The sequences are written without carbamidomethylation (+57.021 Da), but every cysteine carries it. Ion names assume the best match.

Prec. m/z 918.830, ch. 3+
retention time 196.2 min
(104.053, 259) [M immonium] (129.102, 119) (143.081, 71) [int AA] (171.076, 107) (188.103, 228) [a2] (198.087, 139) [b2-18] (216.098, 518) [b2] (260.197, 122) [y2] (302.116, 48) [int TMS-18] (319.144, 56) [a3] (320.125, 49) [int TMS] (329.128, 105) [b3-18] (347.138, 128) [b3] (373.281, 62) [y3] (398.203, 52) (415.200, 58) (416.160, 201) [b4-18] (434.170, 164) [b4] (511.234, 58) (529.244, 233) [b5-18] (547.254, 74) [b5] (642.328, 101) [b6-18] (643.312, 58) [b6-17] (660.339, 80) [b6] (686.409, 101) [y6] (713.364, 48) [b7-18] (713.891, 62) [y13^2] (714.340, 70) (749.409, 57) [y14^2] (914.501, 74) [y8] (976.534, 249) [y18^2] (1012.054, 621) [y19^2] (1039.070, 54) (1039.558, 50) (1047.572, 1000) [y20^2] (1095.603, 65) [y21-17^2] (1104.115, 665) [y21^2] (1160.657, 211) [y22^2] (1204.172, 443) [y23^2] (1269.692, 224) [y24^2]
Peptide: NTMSLLAANNLLAGLRGEPMPSELKL via the M+1 peak (0.90)
Chemical formula: C119H205N33O37S2; Neutral mass: 2753.468 Da (M+1 peak); Order not shown by the fragments: N1-T2, N9-L12, G14-E18, P19-M20, P21-E23, K25-L26

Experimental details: Species: Homo sapiens. Sample conditions: material: cells; strain: 143B.TK- and its rho0 derivative (mixed); method: SILAC labelling, Q Exactive; silac mix: rho0 cells versus parental 143B.TK- cells. Fragmentation was carried out by HCD.